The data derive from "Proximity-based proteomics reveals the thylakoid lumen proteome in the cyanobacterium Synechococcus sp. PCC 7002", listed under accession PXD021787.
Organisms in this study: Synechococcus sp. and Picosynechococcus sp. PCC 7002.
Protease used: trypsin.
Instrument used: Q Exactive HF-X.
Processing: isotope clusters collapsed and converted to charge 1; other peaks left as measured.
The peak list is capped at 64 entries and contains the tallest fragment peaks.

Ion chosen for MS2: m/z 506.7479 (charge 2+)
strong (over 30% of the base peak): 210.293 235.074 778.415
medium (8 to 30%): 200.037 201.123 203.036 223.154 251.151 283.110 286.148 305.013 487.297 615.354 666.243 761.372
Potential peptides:
- SM(+15.99)YQAIQR (0.90)
Modifications: oxidation on M2
Monoisotopic mass: 1011.4808 Da
Error: +0.5 ppm
Backbone bonds with an ion: 3 of 7
Precursor neutral mass: 1011.481 Da
Order not fixed by the main ion series: S1-M2, A5-R8
Fragment ions:
235.074,b2
286.148,y2-NH3
487.297,y4
615.354,y5
778.415,y6